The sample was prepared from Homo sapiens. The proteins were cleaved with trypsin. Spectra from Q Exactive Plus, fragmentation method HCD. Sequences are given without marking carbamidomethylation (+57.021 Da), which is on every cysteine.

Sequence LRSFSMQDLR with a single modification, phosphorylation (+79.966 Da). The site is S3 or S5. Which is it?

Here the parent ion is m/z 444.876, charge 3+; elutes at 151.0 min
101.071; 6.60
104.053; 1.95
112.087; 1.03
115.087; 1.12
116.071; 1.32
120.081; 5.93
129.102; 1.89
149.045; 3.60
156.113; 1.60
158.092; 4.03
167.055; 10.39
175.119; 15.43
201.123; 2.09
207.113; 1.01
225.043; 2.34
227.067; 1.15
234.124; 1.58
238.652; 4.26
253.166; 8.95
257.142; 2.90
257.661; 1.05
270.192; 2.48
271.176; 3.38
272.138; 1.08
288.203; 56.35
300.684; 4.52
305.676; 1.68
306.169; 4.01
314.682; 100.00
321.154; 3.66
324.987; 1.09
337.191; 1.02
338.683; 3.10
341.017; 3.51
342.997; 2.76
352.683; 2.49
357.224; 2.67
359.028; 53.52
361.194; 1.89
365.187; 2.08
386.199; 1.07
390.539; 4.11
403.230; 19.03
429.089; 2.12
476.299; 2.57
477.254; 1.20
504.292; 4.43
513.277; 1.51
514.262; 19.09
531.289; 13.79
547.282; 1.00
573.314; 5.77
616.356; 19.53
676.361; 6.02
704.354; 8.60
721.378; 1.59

Result: site S5, LRSFS[Phospho]MQDLR. b3 at 357.224 and b4 at 504.292: consistent with S5, not with S3.

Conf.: secure
Fragment assignments: 101.071 Q immonium; 104.053 M immonium; 112.087 R-NH3 immonium; 120.081 F immonium; 158.092 y1-NH3; 175.119 y1; 253.166 b2-NH3; 257.142 y4-H2O^2; 270.192 b2; 271.176 y2-NH3; 288.203 y2; 352.683 b6-H3PO4^2; 357.224 b3; 386.199 y3-NH3; 403.230 y3; 476.299 a4; 504.292 b4; 513.277 y4-H2O; 514.262 y4-NH3; 531.289 y4; 573.314 b5-H3PO4; 704.354 b6-H3PO4